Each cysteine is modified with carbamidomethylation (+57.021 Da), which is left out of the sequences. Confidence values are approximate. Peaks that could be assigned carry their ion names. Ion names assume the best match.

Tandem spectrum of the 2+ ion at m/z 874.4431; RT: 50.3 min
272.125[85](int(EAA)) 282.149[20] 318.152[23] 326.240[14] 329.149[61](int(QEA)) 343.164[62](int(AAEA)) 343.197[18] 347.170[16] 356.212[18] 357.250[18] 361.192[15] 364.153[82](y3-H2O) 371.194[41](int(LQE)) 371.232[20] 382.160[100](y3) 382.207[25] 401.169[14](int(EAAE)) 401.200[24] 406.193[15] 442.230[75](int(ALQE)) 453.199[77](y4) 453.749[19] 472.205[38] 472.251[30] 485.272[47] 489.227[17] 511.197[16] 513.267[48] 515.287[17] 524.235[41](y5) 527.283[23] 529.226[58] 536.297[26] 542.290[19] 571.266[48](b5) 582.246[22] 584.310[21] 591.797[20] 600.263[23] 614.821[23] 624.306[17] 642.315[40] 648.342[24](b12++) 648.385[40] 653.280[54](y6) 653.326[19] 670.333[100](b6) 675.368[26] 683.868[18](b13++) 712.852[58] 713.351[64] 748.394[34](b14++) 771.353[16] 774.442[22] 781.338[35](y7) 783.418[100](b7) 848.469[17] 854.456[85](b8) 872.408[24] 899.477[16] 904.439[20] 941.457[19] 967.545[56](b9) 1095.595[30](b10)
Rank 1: FQSHAVLALQEAAEAY (0.99)
PTMs: none
Molecular formula: C79H118N20O25
Precursor error: +8.0 ppm
Bonds covered: 10 of 15
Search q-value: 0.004
Residues whose order the peaks leave open: F1-A5, A15-Y16

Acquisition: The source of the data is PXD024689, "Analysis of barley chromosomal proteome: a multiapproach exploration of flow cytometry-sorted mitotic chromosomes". This one is from Hordeum vulgare. Sample conditions: strain: Morex. Enzyme: trypsin. Mass spectrometer: maXis.